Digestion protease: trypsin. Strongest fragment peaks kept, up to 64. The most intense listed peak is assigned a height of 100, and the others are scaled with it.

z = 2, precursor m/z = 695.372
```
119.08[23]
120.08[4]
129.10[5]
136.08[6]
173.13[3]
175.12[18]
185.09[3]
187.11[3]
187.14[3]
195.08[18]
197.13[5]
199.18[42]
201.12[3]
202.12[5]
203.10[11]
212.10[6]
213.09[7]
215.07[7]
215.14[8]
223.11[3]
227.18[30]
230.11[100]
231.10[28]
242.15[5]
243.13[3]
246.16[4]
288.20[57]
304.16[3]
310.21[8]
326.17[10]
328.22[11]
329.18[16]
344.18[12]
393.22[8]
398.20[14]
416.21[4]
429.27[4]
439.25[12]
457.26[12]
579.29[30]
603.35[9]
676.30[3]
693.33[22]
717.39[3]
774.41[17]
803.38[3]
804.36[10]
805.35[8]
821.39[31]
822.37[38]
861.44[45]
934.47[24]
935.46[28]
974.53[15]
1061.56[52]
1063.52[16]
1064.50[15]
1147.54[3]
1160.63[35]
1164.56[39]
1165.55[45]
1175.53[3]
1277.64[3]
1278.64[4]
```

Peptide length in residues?
Residues: 13.

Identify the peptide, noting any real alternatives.
TQVSISGNSLDIR - 99%

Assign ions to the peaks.
230.11 [b2]; 288.20 [y2]; 1061.56 [y10]; 861.44 [y8]; 1160.63 [y11]; 175.12 [y1]; 774.41 [y7]; 329.18 [b3]; 974.53 [y9]; 398.20 [b4-H2O]; 603.35 [y5]; 213.09 [b2-NH3]; 212.10 [b2-H2O]; 202.12 [a2]; 416.21 [b4]; 717.39 [y6]

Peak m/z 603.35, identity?
m/z 603.35 corresponds to y5, i.e. the last 5 residues (SLDIR), charge 1+.

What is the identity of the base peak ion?
m/z 230.11 is assigned as b2, that is, the first 2 residues (TQ), charge 1+.

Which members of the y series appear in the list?
y1, y2, y5, y6, y7, y8, y9, y10 and y11.